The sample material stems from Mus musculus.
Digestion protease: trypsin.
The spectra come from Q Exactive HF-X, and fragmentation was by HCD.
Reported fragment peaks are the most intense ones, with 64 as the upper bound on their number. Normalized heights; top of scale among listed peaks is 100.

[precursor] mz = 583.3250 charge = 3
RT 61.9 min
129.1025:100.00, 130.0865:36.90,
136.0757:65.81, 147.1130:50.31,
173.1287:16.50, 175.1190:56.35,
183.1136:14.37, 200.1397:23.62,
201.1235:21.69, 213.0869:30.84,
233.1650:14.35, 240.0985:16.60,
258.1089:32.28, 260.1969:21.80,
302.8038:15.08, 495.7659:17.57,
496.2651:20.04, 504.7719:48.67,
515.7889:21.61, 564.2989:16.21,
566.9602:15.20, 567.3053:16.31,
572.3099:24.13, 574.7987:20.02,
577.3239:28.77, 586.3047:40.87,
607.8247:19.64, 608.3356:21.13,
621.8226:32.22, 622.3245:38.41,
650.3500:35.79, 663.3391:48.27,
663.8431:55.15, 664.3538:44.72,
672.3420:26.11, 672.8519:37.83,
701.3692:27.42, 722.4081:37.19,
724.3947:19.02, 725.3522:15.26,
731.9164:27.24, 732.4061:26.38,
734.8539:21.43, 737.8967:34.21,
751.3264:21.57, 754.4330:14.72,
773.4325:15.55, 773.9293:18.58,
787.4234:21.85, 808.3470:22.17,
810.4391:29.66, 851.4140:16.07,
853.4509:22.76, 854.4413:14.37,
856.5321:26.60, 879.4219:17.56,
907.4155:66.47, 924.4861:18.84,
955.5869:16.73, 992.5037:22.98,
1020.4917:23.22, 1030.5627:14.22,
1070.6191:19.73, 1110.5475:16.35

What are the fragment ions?
136.0757 imm Y, 175.1190 y1, 504.7719 b8-H2O 2+, 664.3538 b11 2+, 722.4081 y6, 737.8967 b12 2+, 577.3239 precursor-H2O 3+, 701.3692 b5-NH3, 731.9164 y12 2+, 787.4234 b13 2+, 515.7889 y9 2+, 607.8247 b10 2+, 1110.5475 b9-NH3, 564.2989 b9 2+, 1030.5627 y9

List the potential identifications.
[Acetyl]-SRYLRPPNTSLFVR 0.99

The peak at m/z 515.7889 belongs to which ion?
m/z 515.7889 is identified as y9 2+, representing the last 9 residues (PPNTSLFVR), charge 2+.

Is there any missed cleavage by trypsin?
It contains 1, located after R2.

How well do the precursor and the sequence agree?
Using the theoretical m/z of 583.3249, one obtains an error of +0.1 ppm.